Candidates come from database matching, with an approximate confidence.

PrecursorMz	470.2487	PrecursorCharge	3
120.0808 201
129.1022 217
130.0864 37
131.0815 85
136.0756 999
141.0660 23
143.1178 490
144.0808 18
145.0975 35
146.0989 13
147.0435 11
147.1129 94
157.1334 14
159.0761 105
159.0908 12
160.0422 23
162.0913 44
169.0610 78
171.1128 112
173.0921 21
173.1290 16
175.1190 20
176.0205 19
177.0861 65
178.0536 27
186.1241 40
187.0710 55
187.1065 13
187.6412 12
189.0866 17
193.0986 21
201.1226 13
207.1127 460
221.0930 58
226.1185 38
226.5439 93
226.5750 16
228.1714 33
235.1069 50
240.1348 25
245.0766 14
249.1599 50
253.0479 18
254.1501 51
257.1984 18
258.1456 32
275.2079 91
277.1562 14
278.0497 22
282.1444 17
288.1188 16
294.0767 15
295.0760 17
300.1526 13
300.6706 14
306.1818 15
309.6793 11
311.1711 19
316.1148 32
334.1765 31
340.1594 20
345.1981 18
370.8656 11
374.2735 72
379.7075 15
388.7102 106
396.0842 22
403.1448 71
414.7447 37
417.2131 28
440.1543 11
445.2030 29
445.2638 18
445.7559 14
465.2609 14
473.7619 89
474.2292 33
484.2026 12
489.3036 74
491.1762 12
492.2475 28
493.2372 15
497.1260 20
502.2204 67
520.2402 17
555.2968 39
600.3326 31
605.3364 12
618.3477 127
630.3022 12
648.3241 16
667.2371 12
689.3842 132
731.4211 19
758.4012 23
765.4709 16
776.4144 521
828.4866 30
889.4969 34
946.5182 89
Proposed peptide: EGLYGISAEDVKK (confidence 99%)
Mods: none
Backbone bonds with an ion: 11 of 12
From protein: Triosephosphate isomerase (tpiA, A0ABX5QTV0)
Organism: Fervidobacterium changbaicum
Observed mass: 1407.724 Da
Order taken from the database: E1-G2
Identified fragments: 129.1022: y1-18 | 130.0864: y1-17 | 136.0756: imm(Y) | 143.1178: int. GL-28 | 147.1129: y1 | 159.0761: a2 | 169.0610: b2-18 | 171.1128: int. GL | 173.1290: int. IS-28 | 187.0710: b2 | 187.6412: y3(2+) | 193.0986: int. YG-28 | 201.1226: int. IS | 221.0930: int. YG | 228.1714: int. VK | 240.1348: int. GIS-18 | 245.0766: int. ED | 249.1599: int. LY-28 | 257.1984: y2-18 | 258.1456: int. GIS | 275.2079: y2 | 277.1562: int. LY | 282.1444: b3-18 | 288.1188: int. SAE | 300.1526: b3 | 300.6706: y5-18(2+) | 309.6793: y5(2+) | 316.1148: int. AED | 334.1765: int. GLY | 345.1981: y6(2+) | 374.2735: y3 | 379.7075: y7-18(2+) | 388.7102: y7(2+) | 403.1448: int. SAED | 445.2030: b4-18 | 473.7619: y9(2+) | 489.3036: y4 | 492.2475: a5 | 520.2402: b5 | 555.2968: y10(2+) | 600.3326: y5-18 | 618.3477: y5 | 689.3842: y6 | 758.4012: y7-18 | 776.4144: y7 | 889.4969: y8 | 946.5182: y9

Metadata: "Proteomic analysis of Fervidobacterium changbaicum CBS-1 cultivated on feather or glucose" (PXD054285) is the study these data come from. Sample from Fervidobacterium changbaicum. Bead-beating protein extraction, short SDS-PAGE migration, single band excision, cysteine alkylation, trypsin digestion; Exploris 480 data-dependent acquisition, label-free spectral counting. Protease used: trypsin. The instrument used was Orbitrap Exploris 480.